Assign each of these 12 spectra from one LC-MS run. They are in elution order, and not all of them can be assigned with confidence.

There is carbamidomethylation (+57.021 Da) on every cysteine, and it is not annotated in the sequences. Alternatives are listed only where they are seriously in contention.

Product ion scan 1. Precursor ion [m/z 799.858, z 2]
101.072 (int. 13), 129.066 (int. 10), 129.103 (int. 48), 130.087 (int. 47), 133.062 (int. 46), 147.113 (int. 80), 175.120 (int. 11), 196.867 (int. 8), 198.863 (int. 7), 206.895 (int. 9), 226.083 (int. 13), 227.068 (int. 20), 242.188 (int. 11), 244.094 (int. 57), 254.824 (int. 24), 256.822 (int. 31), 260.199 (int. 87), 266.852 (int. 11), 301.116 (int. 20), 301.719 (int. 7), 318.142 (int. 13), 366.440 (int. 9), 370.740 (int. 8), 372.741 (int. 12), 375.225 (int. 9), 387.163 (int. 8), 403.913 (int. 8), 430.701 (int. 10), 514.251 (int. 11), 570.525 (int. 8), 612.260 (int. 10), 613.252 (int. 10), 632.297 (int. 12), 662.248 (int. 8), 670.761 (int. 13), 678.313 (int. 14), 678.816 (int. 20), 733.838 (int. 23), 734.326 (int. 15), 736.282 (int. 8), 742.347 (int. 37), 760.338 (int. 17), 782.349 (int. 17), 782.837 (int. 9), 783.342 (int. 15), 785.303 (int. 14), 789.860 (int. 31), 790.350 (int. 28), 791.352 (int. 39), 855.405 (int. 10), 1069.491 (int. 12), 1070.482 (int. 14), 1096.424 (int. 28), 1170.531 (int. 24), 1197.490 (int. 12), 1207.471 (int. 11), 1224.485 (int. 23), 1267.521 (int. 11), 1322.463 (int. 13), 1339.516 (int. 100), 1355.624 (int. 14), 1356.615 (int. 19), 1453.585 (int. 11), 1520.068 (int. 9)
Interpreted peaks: none
Candidate sequences: no reliable match

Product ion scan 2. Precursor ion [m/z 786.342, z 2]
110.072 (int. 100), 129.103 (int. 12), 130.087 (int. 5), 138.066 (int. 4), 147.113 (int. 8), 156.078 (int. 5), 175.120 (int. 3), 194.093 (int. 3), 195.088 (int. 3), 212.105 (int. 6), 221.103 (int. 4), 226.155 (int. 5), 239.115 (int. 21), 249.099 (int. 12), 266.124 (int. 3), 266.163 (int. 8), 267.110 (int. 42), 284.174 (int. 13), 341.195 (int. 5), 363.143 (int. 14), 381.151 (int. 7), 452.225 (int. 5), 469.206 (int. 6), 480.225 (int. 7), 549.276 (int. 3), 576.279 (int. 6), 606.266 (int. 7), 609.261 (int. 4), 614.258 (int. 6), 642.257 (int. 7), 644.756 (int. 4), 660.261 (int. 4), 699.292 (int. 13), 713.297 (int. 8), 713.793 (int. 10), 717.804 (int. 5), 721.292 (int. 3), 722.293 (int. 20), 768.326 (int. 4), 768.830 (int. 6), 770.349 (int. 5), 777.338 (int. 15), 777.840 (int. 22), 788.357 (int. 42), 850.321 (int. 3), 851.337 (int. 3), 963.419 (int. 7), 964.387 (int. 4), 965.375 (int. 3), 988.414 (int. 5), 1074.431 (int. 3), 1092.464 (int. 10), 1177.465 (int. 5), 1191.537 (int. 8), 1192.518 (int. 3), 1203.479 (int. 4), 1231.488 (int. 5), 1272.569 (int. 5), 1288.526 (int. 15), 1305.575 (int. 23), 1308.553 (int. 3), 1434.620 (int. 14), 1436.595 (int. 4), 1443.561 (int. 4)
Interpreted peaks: y1 at 147.113, y2 at 284.174, y3 at 341.195, y7 at 850.321, y8 at 963.419, y9 at 1092.464, y10 at 1191.537, y11 at 1305.575, y12 at 1434.620, y12++ at 717.804, b2 at 267.110, b3 at 381.151, b4 at 480.225, b5 at 609.261, b8 at 988.414, b10 at 1231.488, b11 at 1288.526, b11++ at 644.756, b12++ at 713.297, y1-H2O at 129.103, y1-NH3 at 130.087, y2-H2O at 266.163, y4-H2O at 452.225, y9-H2O at 1074.431, b2-H2O at 249.099, b3-H2O at 363.143, a2 at 239.115, precursor-H2O++ at 777.338, precursor-NH3++ at 777.840, internal GH at 195.088, immonium H at 110.072, b12++ iso1 at 713.793
Candidate sequences:
#1 HENVELEDNEGHK, carrying a sodium ion in place of a proton (+21.982 Da) at an undetermined site (confidence 0.90)
Protein's organism: Candida albicans

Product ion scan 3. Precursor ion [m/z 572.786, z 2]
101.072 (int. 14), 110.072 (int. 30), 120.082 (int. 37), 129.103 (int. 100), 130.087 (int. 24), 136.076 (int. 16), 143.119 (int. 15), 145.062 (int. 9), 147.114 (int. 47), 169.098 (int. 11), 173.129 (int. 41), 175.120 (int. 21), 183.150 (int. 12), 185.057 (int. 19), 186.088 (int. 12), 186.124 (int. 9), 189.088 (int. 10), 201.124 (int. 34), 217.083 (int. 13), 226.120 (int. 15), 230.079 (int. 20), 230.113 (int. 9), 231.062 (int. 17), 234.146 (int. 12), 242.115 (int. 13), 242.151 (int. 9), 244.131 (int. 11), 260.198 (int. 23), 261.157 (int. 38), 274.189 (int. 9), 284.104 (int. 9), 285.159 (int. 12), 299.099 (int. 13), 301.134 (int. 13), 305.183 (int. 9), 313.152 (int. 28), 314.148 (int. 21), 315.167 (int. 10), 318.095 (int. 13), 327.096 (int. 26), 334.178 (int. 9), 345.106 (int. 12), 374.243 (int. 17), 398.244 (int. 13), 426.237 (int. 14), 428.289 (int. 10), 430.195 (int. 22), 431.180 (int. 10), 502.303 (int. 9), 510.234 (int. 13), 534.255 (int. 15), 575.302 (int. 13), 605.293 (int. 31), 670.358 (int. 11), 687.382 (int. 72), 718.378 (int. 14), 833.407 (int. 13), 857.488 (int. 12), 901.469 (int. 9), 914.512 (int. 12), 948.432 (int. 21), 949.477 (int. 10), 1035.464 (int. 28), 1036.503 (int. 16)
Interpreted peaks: y1 at 147.114, y2 at 261.157, y3 at 374.243, y4 at 502.303, y6 at 687.382, y8 at 857.488, y9 at 914.512, b2 at 231.062, b4 at 345.106, y1-H2O at 129.103, y1-NH3 at 130.087, y2-NH3 at 244.131, y6-NH3 at 670.358, b4-H2O at 327.096, internal N[Deamidated]GG at 230.079, internal GGIG at 285.159, internal GQQ at 314.148, immonium Q at 101.072
Candidate sequences:
#1 DN[Deamidated]GGIGQQLNK (confidence 0.98)
Formula: C46H77N15O19
Protein's organism: Candida albicans
Stretches of unproven order: D1-N2, G6-Q7

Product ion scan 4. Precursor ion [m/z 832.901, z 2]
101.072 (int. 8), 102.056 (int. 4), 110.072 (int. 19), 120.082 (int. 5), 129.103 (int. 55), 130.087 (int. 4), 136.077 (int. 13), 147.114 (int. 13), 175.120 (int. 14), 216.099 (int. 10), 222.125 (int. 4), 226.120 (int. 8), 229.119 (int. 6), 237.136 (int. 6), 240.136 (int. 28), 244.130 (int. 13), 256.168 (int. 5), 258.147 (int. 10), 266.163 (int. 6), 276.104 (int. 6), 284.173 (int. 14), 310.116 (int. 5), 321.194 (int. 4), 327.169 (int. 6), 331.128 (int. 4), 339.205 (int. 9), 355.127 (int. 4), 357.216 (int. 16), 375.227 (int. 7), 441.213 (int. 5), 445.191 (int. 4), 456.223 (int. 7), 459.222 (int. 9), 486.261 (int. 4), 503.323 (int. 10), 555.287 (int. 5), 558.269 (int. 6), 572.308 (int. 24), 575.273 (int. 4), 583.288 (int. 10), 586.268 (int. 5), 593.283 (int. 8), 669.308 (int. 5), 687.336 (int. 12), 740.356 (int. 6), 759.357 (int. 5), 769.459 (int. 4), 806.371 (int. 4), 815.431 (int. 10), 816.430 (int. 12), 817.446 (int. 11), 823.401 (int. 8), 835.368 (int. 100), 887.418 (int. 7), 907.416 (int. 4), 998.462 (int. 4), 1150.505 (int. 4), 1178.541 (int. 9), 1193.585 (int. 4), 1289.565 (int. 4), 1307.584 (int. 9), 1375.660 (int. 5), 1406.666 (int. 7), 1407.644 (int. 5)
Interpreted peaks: y1 at 147.114, y2 at 284.173, y4 at 456.223, y5 at 593.283, y6 at 740.356, y7 at 887.418, y9 at 1178.541, y10 at 1307.584, y11 at 1406.666, b2 at 258.147, b3 at 357.216, b4 at 486.261, b12++ at 759.357, y1-H2O at 129.103, y1-NH3 at 130.087, y2-H2O at 266.163, y5-H2O at 575.273, y8-NH3 at 998.462, y10-H2O at 1289.565, b2-H2O at 240.136, b3-H2O at 339.205, b7-NH3 at 907.416, a1 at 102.056, precursor-H2O++ at 823.401, internal HGD at 310.116, internal YQFF at 586.268, immonium Q at 101.072, immonium H at 110.072, immonium F at 120.082, immonium Y at 136.077
Candidate sequences:
#1 EKVEYQFFHGDHK as its M+1 isotope (confidence 0.99)
Formula: C77H106N20O22
Protein's organism: Candida albicans
Stretches of unproven order: E1-K2, Y5-Q6, G10-D11

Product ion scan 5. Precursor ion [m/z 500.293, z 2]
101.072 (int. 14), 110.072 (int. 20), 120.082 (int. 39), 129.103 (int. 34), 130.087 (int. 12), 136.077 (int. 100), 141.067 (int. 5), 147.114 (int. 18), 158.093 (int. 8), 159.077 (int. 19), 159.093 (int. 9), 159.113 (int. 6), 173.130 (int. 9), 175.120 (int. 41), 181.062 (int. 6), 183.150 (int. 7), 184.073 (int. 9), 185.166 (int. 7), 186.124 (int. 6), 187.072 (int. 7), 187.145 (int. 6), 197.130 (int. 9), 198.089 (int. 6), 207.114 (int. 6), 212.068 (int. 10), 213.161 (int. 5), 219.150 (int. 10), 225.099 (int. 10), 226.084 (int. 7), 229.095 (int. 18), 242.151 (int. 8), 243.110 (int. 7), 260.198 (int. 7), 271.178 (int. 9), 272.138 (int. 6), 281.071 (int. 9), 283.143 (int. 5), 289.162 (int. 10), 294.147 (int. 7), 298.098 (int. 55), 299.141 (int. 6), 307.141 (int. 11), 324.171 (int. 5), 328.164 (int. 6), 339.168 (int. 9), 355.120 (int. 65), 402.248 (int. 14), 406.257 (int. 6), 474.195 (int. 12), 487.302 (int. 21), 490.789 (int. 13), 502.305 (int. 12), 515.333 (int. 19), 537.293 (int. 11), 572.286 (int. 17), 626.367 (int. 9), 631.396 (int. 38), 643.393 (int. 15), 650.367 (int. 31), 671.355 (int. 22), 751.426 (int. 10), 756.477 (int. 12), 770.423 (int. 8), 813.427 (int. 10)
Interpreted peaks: y1 at 175.120, y2 at 289.162, y3 at 402.248, y4 at 515.333, y5 at 643.393, y6 at 756.477, b2 at 243.110, y1-NH3 at 158.093, y2-NH3 at 272.138, y5-NH3 at 626.367, b2-H2O at 225.099, b2-NH3 at 226.084, b3-NH3 at 339.168, a1 at 101.072, precursor-H2O++ at 490.789
Candidate sequences:
#1 QNLQLLNR as its M+1 isotope (confidence 0.99)
Formula: C42H75N15O13
Protein's organism: Candida albicans
Stretches of unproven order: Q1-N2

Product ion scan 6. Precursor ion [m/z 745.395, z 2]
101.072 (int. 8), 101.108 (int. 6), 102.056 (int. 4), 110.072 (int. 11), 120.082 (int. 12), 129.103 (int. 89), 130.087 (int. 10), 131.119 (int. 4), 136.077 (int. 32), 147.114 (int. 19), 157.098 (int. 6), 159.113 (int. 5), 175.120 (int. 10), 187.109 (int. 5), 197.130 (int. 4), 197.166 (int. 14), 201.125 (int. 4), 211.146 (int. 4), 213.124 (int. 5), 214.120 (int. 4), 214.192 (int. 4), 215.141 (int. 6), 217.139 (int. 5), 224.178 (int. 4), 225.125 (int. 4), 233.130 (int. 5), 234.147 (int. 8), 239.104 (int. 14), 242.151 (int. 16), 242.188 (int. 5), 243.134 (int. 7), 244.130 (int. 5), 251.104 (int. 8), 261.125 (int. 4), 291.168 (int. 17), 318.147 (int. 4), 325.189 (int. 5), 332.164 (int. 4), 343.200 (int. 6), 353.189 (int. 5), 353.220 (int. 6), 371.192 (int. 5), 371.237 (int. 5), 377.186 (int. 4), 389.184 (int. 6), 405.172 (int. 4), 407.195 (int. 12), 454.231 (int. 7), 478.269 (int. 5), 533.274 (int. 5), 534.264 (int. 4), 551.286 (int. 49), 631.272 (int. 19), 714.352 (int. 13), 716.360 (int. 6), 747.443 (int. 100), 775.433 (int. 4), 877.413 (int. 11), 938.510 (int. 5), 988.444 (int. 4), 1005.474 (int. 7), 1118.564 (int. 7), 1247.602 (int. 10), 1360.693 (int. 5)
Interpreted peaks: y1 at 147.114, y2 at 234.147, y3 at 291.168, y4 at 454.231, y5 at 551.286, y6 at 714.352, y7 at 877.413, y8 at 1005.474, y9 at 1118.564, y10 at 1247.602, y11 at 1360.693, b2 at 242.188, b3 at 371.237, b6 at 775.433, b7 at 938.510, y1-H2O at 129.103, y1-NH3 at 130.087, y5-H2O at 533.274, y5-NH3 at 534.264, y8-NH3 at 988.444, b2-H2O at 224.178, b3-H2O at 353.220, a1 at 101.108, a2 at 214.192, a6 at 747.443, internal PYG at 318.147, internal ELQ at 371.192, immonium Q at 101.072, immonium E at 102.056, immonium Y at 136.077
Candidate sequences:
#1 KIELQYYPYGSK as its M+1 isotope (confidence 0.99)
Formula: C71H105N15O20
Protein's organism: Candida albicans
Stretches of unproven order: none

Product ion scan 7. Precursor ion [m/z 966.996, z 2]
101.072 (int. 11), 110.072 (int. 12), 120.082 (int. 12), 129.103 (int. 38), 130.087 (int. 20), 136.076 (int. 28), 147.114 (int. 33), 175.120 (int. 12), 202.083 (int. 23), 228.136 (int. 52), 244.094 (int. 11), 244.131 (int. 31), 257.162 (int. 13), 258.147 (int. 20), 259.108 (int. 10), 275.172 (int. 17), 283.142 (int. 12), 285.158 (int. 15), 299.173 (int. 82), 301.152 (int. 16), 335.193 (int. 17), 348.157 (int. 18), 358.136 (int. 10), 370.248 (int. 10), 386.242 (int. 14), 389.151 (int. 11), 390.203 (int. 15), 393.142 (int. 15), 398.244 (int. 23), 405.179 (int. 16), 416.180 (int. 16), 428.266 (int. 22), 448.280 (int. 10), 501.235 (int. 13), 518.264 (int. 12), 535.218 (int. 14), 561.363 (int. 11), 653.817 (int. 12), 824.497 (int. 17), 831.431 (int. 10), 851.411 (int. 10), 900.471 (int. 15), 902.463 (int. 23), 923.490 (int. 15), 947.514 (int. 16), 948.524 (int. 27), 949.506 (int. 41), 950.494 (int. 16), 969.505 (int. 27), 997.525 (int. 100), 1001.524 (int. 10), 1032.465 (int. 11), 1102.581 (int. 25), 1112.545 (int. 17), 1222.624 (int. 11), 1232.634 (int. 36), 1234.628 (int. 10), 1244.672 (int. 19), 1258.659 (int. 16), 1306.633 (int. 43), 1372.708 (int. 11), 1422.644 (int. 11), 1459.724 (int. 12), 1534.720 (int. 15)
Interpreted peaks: y1 at 147.114, y2 at 275.172, y3 at 390.203, y11 at 1306.633, y11++ at 653.817, y13 at 1534.720, b2 at 228.136, b3 at 299.173, b4 at 398.244, y1-H2O at 129.103, y1-NH3 at 130.087, y2-H2O at 257.162, y2-NH3 at 258.147, y4-H2O at 501.235, a4 at 370.248, internal NAV at 285.158, immonium Q at 101.072, immonium F at 120.082
Candidate sequences:
#1 INAVIDPEKNFTAEDQK as its M+1 isotope (confidence 0.90)
Formula: C84H134N22O30
Protein's organism: Candida albicans
Stretches of unproven order: I1-N2, I5-D6, P7-E14

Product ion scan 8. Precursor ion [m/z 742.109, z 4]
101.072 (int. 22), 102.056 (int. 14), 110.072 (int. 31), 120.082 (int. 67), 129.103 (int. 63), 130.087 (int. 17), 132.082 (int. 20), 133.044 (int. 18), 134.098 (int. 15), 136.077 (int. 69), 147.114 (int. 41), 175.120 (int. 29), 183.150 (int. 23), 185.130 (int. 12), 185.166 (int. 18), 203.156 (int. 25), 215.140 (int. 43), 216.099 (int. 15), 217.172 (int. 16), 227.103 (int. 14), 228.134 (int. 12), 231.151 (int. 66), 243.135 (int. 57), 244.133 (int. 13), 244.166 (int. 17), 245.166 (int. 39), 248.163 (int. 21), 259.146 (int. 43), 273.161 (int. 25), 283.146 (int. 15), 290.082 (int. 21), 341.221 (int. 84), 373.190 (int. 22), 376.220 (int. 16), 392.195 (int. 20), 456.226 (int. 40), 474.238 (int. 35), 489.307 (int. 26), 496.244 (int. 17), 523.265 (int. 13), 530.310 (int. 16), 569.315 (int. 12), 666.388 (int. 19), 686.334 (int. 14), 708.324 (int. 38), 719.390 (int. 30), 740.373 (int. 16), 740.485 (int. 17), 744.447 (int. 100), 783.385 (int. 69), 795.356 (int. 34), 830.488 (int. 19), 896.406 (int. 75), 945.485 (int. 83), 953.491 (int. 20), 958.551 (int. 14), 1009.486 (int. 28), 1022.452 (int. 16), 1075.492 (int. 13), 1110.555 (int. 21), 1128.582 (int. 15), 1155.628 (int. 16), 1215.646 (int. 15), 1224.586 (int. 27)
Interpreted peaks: y1 at 175.120, y5 at 523.265, y6 at 686.334, y7 at 783.385, y7++ at 392.195, y9 at 953.491, a1 at 101.072, immonium H at 110.072, immonium F at 120.082, immonium Y at 136.077
Candidate sequences:
#1 QQQQHQTQYQTN[Deamidated]GGNIGVGLPYGFGSR as its M+1 isotope (confidence 0.35)
#2 QQQQHQTQYQTNGGN[Deamidated]IGVGLPYGFGSR as its M+1 isotope (confidence 0.10)

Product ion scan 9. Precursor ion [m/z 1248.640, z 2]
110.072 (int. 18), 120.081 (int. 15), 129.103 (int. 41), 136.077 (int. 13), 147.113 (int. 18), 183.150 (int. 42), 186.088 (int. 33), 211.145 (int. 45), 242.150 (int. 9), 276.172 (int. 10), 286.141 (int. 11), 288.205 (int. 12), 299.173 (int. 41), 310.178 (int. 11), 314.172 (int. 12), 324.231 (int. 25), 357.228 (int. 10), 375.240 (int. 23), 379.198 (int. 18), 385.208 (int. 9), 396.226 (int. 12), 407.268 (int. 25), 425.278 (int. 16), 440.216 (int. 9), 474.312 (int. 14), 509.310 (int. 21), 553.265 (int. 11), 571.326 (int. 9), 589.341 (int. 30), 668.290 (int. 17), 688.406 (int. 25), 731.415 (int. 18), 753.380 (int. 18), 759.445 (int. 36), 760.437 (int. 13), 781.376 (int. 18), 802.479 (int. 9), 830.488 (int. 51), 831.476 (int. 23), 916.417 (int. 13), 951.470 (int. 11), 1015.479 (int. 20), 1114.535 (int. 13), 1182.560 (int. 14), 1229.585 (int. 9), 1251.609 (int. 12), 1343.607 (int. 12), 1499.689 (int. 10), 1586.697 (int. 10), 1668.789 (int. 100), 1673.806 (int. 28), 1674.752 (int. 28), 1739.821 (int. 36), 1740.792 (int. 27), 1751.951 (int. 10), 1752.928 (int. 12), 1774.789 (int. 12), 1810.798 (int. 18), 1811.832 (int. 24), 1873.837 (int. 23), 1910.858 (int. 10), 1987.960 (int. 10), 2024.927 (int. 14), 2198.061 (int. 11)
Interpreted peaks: y1 at 147.113, y2 at 310.178, y4 at 553.265, y5 at 668.290, y6 at 781.376, y11 at 1182.560, y14 at 1499.689, b2 at 186.088, b3 at 299.173, b4 at 396.226, b5 at 509.310, y1-H2O at 129.103, b4-NH3 at 379.198, internal IPL at 324.231, internal PLIT at 425.278, immonium Y at 136.077
Candidate sequences:
#1 QGIPLITVSSTTDSGSGIIDQDYK as its M+1 isotope (confidence 0.99)
Formula: C107H175N27O41
Protein's organism: Candida albicans
Stretches of unproven order: Q1-G2, I6-S10, T11-D13, S14-I18, Q21-D22

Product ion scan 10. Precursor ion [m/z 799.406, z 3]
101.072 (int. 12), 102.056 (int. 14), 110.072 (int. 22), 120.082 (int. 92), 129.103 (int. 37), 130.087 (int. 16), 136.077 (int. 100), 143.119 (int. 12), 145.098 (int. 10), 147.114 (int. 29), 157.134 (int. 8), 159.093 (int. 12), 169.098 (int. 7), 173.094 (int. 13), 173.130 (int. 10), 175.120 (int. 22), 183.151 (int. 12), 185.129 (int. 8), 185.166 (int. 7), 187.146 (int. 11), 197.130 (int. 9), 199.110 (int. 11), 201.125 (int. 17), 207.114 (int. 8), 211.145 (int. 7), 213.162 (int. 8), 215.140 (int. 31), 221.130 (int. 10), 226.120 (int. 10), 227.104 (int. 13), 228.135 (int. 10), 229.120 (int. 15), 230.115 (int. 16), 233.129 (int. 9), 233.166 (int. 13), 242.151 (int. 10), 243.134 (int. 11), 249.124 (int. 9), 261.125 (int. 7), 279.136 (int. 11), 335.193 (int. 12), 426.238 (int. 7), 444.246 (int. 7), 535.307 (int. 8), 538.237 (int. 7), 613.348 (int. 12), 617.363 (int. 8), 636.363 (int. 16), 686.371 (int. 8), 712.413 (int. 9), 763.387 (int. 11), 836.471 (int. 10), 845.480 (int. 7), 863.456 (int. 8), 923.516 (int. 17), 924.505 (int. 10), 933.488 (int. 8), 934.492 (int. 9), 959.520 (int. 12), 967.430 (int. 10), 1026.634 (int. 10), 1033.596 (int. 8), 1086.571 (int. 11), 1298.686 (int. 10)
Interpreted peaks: y1 at 147.114, y3 at 335.193, y5 at 535.307, y6 at 636.363, y8 at 836.471, y9 at 923.516, y10 at 1086.571, b2 at 173.094, b3 at 230.115, b5 at 444.246, b7 at 686.371, y1-H2O at 129.103, y1-NH3 at 130.087, y3-H2O++ at 159.093, b5-H2O at 426.238, a2 at 145.098, internal SL-CO at 173.130, internal IT-CO at 187.146, internal IT-H2O at 197.130, internal EP-CO at 199.110, internal SL at 201.125, internal IT at 215.140, internal EP at 227.104, internal PY-CO at 233.129, internal AGI at 242.151, internal IE at 243.134, internal PY at 261.125, immonium E at 102.056, immonium F at 120.082, immonium Y at 136.077
Candidate sequences:
#1 TAGITIEPYESFYSSLTTVSTK as its M+1 isotope (confidence 0.99)
Formula: C108H167N23O38
Protein's organism: Candida albicans
Stretches of unproven order: T1-A2, I4-T5, I6-E7, P8-F12, S15-L16, T18-V19, S20-T21

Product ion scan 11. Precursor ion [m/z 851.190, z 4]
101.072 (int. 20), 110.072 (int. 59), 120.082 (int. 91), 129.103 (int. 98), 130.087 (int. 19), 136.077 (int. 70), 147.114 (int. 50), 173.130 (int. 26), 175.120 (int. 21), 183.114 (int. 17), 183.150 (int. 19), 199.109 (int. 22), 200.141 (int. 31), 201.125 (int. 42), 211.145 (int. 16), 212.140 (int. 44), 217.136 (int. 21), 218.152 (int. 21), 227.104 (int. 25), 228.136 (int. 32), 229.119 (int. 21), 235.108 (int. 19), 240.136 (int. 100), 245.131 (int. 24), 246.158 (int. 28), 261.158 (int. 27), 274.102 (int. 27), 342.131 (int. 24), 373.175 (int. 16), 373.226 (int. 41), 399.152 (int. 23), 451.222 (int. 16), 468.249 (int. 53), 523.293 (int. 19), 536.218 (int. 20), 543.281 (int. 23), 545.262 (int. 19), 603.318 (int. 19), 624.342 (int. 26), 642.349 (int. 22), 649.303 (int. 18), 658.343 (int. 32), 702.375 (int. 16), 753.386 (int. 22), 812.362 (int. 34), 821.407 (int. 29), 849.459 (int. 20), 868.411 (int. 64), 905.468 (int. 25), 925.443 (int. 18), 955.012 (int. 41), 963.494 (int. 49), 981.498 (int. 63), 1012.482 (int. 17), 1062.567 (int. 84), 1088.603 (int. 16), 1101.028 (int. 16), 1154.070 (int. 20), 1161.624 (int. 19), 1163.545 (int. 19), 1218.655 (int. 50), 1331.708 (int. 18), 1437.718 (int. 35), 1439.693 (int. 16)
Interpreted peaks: y1 at 147.114, y2 at 218.152, y3++ at 183.114, y5 at 523.293, y6 at 624.342, y7 at 753.386, y8 at 868.411, y9 at 981.498, b2 at 245.131, b4 at 545.262, b5 at 658.343, b6 at 821.407, b16++ at 955.012, b20++ at 1154.070, y1-H2O at 129.103, y1-NH3 at 130.087, y2-H2O at 200.141, y2-NH3 at 201.125, y9-H2O at 963.494, a2 at 217.136, internal PED at 342.131, internal PEDG at 399.152, internal LQPE at 468.249, immonium Q at 101.072, immonium H at 110.072, immonium F at 120.082, immonium Y at 136.077
Candidate sequences:
#1 LMYHLYPALVELHSLQPEDGILDETTGFAK as its M+1 isotope (confidence 0.90)
Formula: C156H238N36O47S
Protein's organism: Candida albicans
Stretches of unproven order: L1-M2, Y3-H4, P7-Q16, P17-G20, T26-G27

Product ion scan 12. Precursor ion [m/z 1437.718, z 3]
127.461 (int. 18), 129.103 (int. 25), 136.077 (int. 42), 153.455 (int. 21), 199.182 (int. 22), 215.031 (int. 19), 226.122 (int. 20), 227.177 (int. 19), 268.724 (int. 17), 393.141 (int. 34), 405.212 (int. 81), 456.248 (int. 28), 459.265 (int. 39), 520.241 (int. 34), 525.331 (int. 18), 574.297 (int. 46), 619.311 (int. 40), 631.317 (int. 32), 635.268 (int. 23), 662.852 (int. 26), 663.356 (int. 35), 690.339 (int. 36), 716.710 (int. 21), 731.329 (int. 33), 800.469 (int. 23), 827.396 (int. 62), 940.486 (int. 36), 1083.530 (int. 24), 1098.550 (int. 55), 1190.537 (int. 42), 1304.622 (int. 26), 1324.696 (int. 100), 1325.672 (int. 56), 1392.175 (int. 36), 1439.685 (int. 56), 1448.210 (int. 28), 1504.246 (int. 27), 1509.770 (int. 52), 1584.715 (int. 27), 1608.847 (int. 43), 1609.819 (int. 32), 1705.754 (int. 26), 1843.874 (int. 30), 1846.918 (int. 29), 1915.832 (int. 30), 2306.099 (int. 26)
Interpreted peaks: y4 at 405.212, y5 at 520.241, y7 at 690.339, y8 at 827.396, y9 at 940.486, y13 at 1324.696, y13++ at 662.852, y15 at 1509.770, y16 at 1608.847, b2 at 227.177, b4 at 456.248, b5 at 619.311, b10 at 1190.537, y1-H2O at 129.103, b6-NH3 at 731.329, a2 at 199.182, internal DNY at 393.141, immonium Y at 136.077, y13++ iso1 at 663.356
Candidate sequences:
#1 ILDNYEQQADILLNNMELNNNEVVNAPSSLIHAVDGSNK as its M+2 isotope (confidence 0.40)
#2 ILDNYEQQADILLN[Deamidated]NMELNNNEVVNAPSSLIHAVDGSNK as its M+1 isotope (confidence 0.10)
#3 ILDNYEQQADILLNNMELNNN[Deamidated]EVVNAPSSLIHAVDGSNK as its M+1 isotope (confidence 0.10)
#4 ILDNYEQQADILLNNMELNN[Deamidated]NEVVNAPSSLIHAVDGSNK as its M+1 isotope (confidence 0.10)

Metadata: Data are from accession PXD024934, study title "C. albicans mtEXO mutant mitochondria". Sample species: Candida albicans. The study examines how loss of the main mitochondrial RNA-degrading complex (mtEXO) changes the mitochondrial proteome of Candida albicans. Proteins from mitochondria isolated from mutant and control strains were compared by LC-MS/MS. Protein digestion was performed with trypsin. The instrument in this experiment was LTQ Orbitrap Elite; ions were fragmented by HCD.